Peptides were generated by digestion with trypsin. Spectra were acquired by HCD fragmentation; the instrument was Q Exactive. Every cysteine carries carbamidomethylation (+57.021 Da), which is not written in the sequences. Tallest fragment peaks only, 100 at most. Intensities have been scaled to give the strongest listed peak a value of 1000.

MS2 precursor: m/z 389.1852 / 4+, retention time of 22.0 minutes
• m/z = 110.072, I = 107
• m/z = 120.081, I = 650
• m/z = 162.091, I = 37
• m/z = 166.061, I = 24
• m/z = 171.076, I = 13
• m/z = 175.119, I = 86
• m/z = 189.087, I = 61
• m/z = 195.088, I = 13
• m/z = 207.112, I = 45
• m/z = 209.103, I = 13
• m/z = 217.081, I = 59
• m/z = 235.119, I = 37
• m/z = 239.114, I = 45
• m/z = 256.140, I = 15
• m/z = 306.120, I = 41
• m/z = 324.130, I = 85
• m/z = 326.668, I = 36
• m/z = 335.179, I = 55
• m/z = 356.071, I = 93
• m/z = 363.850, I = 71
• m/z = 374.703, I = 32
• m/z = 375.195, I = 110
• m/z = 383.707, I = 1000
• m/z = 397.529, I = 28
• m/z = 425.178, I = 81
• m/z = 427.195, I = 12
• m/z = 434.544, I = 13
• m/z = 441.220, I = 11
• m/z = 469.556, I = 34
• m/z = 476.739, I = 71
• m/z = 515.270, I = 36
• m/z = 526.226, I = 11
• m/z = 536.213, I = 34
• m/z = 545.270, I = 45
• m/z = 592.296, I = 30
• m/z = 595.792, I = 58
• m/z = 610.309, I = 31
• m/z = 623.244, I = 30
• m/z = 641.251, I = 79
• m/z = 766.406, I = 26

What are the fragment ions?
175.119 (y1) | 335.179 (y5++) | 766.406 (y6) | 383.707 (y6++) | 256.140 (y6+++) | 441.220 (y7++) | 476.739 (y8++) | 545.270 (y9++) | 363.850 (y9+++) | 595.792 (y10++) | 397.529 (y10+++) | 469.556 (y12+++) | 515.270 (y4-NH3) | 326.668 (y5-NH3++) | 374.703 (y6-H2O++) | 375.195 (y6-NH3++) | 207.112 (a2) | 189.087 (internal SE-CO) | 209.103 (internal HA) | 217.081 (internal SE) | 235.119 (internal PH) | 239.114 (internal TH) | 324.130 (internal HAD) | 425.178 (internal THAD) | 592.296 (internal PHNSR) | 110.072 (immonium H) | 120.081 (immonium F)

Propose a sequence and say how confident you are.
1. FSETHADPHNSRR [very high]